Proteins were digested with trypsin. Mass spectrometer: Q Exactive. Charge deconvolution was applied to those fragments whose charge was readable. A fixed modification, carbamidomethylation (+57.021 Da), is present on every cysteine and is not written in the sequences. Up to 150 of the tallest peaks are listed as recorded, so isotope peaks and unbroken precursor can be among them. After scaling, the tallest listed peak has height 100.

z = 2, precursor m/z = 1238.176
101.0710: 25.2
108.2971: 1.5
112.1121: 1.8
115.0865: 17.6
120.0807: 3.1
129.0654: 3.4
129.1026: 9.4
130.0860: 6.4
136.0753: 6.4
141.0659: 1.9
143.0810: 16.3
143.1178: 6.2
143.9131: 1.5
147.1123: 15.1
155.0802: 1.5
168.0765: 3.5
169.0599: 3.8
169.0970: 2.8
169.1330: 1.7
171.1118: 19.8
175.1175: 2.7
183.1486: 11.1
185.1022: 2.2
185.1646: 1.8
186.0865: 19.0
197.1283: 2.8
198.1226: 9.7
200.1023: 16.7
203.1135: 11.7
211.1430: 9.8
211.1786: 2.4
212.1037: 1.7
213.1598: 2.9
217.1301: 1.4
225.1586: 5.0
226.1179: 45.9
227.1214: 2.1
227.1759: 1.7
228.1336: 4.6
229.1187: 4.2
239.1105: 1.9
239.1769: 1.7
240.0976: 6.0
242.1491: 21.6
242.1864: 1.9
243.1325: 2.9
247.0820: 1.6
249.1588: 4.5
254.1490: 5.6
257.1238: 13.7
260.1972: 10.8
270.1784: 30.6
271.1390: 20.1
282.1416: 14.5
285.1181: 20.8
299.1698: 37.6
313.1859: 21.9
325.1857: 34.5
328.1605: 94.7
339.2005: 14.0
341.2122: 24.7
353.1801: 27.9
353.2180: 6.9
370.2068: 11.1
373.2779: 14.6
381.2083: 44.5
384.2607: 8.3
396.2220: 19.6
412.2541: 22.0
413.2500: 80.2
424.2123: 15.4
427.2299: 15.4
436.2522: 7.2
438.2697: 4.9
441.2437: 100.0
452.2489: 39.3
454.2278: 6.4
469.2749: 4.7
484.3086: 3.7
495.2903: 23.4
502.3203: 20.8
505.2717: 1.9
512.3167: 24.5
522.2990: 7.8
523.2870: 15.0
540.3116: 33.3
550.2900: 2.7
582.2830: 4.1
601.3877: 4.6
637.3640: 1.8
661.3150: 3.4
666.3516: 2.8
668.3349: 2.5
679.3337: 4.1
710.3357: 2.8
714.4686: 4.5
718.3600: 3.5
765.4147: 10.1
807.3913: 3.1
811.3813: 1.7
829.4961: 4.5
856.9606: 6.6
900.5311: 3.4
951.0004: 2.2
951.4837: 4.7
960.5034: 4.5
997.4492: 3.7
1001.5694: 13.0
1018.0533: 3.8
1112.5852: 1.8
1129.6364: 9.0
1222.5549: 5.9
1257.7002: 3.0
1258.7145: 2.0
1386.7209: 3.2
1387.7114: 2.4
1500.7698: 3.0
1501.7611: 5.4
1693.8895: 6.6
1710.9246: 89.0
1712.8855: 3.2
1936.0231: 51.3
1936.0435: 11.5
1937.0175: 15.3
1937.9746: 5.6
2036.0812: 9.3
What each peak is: 147.1123 [y1], 260.1972 [y2], 373.2779 [y3], 502.3203 [y4], 601.3877 [y5], 714.4686 [y6], 829.4961 [y7], 900.5311 [y8], 1001.5694 [y9], 1129.6364 [y10], 1257.7002 [y11], 1386.7209 [y12], 1500.7698 [y13], 1710.9246 [y15], 1936.0435 [y17], 1018.0533 [y18^2], 143.0810 [b2], 271.1390 [b3], 328.1605 [b4], 441.2437 [b5], 540.3116 [b6], 637.3640 [b7], 765.4147 [b8], 129.1026 [y1-H2O], 130.0860 [y1-NH3], 242.1864 [y2-H2O], 484.3086 [y4-H2O], 1693.8895 [y15-NH3], 424.2123 [b5-NH3], 522.2990 [b6-H2O], 523.2870 [b6-NH3], 115.0865 [a2], 413.2500 [a5], 512.3167 [a6], 257.1238 [internal-AQG], 270.1784 [internal-GIV], 299.1698 [internal-QGI], 325.1857 [internal-VPQ], 339.2005 [internal-QPL], 370.2068 [internal-AQGI], 436.2522 [internal-PQPL], 438.2697 [internal-IVPQ], 454.2278 [internal-PLNE], 582.2830 [internal-PLNEQ], 679.3337 [internal-PQPLNE], 101.0710 [Imm-Q], 1258.7145 [y11 isotope], 1501.7611 [y13 isotope]
Call: AAQGIVPQPLNEQQTADLVELLK
Confidence: 99%
Calculated mass: 2474.3381 Da; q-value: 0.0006; Precursor neutral mass: 2474.337 Da